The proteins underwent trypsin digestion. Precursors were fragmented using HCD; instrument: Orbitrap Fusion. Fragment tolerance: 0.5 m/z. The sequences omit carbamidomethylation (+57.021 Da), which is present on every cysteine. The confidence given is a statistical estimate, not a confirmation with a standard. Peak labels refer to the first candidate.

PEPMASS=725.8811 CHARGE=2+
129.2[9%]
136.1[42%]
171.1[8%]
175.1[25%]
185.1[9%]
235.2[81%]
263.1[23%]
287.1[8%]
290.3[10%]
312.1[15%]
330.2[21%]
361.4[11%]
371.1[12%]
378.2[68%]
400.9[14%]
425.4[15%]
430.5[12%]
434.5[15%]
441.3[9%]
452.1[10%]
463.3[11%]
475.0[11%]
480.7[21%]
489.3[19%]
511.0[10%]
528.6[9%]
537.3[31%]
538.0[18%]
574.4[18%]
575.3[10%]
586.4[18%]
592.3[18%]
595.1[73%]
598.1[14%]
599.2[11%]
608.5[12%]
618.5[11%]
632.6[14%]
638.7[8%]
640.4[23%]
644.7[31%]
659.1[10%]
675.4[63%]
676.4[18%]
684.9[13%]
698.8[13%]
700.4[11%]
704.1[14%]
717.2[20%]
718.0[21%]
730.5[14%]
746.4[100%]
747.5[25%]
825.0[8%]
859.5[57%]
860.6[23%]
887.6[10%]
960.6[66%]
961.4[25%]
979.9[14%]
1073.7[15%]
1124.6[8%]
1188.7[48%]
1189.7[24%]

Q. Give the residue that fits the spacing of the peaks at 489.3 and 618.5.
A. They sit 129.2 apart, and that matches glutamate (E) (residue mass 129.0).

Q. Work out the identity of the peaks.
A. y1+ 175.1; y4+ 489.3; y5+ 618.5; y6+ 675.4; y7+ 746.4; y8+ 859.5; y8++ 430.5; y9+ 960.6; y10+ 1073.7; y10++ 537.3; y11+ 1188.7; y11++ 595.1; y12++ 644.7; b2+ 263.1; b3+ 378.2; b5+ 592.3; b5-H2O+ 574.4; a2+ 235.2; a4+ 463.3; prec-H2O++ 717.2; y6+ isotope 676.4; y7+ isotope 747.5; y8+ isotope 860.6; y9+ isotope 961.4; y11+ isotope 1189.7

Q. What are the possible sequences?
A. YVDLTIAGEKADR, probability 0.99

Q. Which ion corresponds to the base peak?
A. The ion y7+ gives the peak at m/z 746.4; it corresponds to the last 7 residues (AGEKADR), charge 1+.

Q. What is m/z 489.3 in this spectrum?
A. m/z 489.3 is y4+: the last 4 residues (KADR), charge 1+.

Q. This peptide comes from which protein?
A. Uncharacterized protein (TK0001_3013, A0A2N9AQH5), residues 157 to 169 (not unique: other genes encoding it, 1).

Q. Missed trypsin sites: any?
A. The enzyme failed to cut after K10, giving a count of 1.